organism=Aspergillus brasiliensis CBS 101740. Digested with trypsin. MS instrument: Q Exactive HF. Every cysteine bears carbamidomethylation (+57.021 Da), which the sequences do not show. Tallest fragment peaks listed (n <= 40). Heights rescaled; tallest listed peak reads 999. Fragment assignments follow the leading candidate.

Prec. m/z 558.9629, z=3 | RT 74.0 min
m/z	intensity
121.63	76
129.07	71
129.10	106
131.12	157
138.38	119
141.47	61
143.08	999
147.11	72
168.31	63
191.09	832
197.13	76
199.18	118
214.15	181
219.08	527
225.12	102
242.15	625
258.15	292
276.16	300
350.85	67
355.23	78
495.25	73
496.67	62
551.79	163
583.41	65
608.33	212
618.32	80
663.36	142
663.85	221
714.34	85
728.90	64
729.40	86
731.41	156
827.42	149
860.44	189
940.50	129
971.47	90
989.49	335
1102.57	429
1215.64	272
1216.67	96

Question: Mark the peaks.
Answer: [(129.10, "y1-H2O"), (147.11, "y1"), (191.09, "a2"), (214.15, "int(LQ-CO)"), (219.08, "b2"), (242.15, "int(LQ)"), (258.15, "y2-H2O"), (276.16, "y2"), (495.25, "y8^2"), (551.79, "y9^2"), (608.33, "y10^2"), (618.32, "y5"), (663.36, "y11-H2O^2"), (663.85, "y11-NH3^2"), (728.90, "y12^2"), (729.40, "y12^2 13C"), (731.41, "y6"), (860.44, "y7"), (971.47, "y8-H2O"), (989.49, "y8"), (1102.57, "y9"), (1215.64, "y10")]

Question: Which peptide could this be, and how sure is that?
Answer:
- SMLQILEEIRADEK	0.99

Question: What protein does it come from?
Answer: HypA-like protein (ASPBRDRAFT_45694, A0A1L9UCH5), residues 266 to 279.

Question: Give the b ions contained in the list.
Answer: b2.

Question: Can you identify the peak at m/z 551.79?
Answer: The peak at m/z 551.79 is assigned to y9^2, which represents the last 9 residues (LEEIRADEK), charge 2+.

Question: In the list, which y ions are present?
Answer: y1, y2, y5, y6, y7, y8, y9, y10 and y12.